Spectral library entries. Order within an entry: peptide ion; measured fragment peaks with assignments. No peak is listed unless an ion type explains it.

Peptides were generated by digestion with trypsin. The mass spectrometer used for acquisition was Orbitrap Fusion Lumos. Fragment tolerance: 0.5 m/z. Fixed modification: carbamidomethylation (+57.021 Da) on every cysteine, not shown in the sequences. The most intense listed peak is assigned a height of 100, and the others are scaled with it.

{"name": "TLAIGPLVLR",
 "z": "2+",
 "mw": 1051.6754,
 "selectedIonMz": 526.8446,
 "mz": [157.20,187.22,215.17,286.27,299.37,371.29,384.43,399.37,428.32,438.32,456.32,597.48,654.47,767.58,838.60],
 "rel": [3,25,19,21,4,3,3,2,4,3,3,21,76,42,100],
 "ion": ["y1-H2O","a2","b2","b3","y5 2+","a4","y7 2+","b4","a5","b5-H2O","b5","y5","y6","y7","y8"]}
Est. probability: 0.99

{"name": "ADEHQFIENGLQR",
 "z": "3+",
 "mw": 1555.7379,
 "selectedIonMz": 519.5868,
 "mz": [175.14,286.25,303.19,415.26,453.27,473.38,570.43,581.32,587.32,698.41,716.38,728.35,829.47,841.48,970.52],
 "rel": [7,11,20,11,7,37,16,30,92,22,88,100,8,37,14],
 "ion": ["y1","y2-NH3","y2","y7 2+","b4","y4","y5-NH3","b5","y5","y6-H2O","y6","b6","y7","b7","b8"]}
Est. probability: 0.99

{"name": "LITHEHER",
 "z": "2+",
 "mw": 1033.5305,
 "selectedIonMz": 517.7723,
 "mz": [175.11,199.19,227.20,304.30,328.28,354.30,395.87,404.90,441.26,452.40,461.41,465.31,508.82,570.29,594.37,707.35,731.47,790.39,808.42,860.45,921.49],
 "rel": [4,19,9,3,2,25,9,88,14,4,25,3,22,28,4,32,2,6,100,5,6],
 "ion": ["y1","a2","b2","y2","b3","y5 2+","y6-H2O 2+","y6 2+","y3","y7-H2O 2+","y7 2+","b4","precursor-H2O 2+","y4","b5","y5","b6","y6-H2O","y6","b7","y7"]}
Est. probability: 0.99

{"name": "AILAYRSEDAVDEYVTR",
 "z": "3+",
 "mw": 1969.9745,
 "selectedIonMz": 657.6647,
 "mz": [157.13,185.14,298.24,375.31,538.37,667.39,720.59,782.42,801.83,837.64,881.40,894.20,952.51,1019.57,1067.57,1090.60,1189.74,1283.66],
 "rel": [8,5,2,3,8,9,3,21,15,41,5,100,6,6,3,12,2,2],
 "ion": ["a2 or y1-H2O","b2","b3","y3","y4","y5","y12 2+","y6","y13 2+","y14 2+","y7","y15 2+","y8","b9","y9","b10","b11","y11"]}
Est. probability: 0.99

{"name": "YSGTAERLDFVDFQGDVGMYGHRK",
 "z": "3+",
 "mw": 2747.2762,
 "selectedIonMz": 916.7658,
 "mz": [223.18,424.90,474.49,497.42,560.55,571.13,660.51,669.02,678.12,698.14,746.58,755.60,765.49,791.52,830.50,848.53,901.75,911.23,930.55,947.57,993.54,1062.61,1101.63,1119.62,1140.59,1161.77,1170.79,1211.69,1221.57,1230.63,1239.70,1247.71,1249.86,1336.68,1354.69,1394.73,1492.77,1501.75,1509.74,1629.82,1686.85,1801.86],
 "rel": [6,11,16,16,10,5,21,7,19,18,6,9,5,10,9,63,8,20,6,39,34,25,11,90,33,10,9,16,12,17,43,35,21,12,100,16,6,32,17,11,5,24],
 "ion": ["a2","y7 2+","y8 2+","y4 or b9 2+","y10 2+","b10 2+","y5","b12-H2O 2+","b12 2+","y12 2+","y13-H2O 2+","y13 2+","b7","y6","y7-H2O","y7","b16 2+","precursor-H2O 3+","y8-NH3","y8","b9","y9","y10-H2O","y10","b10","y20-H2O 2+","y20 2+","a11","b11-H2O or y21 2+","y11-NH3","b11","y11","y22 2+","b12-H2O","b12","y12","y13-NH3","b13","y13","b14","b15","b16"]}
Est. probability: 0.99

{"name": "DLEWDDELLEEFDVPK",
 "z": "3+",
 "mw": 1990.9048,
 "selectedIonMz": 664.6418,
 "mz": [201.15,229.08,244.19,343.25,358.20,458.30,488.95,544.33,605.35,659.30,717.34,734.39,756.27,774.34,845.47,863.44,875.36,885.41,903.41,976.53,1016.44,1089.61,1129.56,1448.82],
 "rel": [33,17,53,13,21,9,8,11,33,21,11,56,8,13,20,100,13,18,51,62,38,15,11,11],
 "ion": ["a2","b2","y2","y3","b3","y4","y8 2+","b4","y5","b5","y6-NH3","y6","b6-H2O","b6","y7-H2O","y7","a7 or b14 2+","b7-H2O","b7","y8","b8","y9","b9","y12"]}
Est. probability: 0.99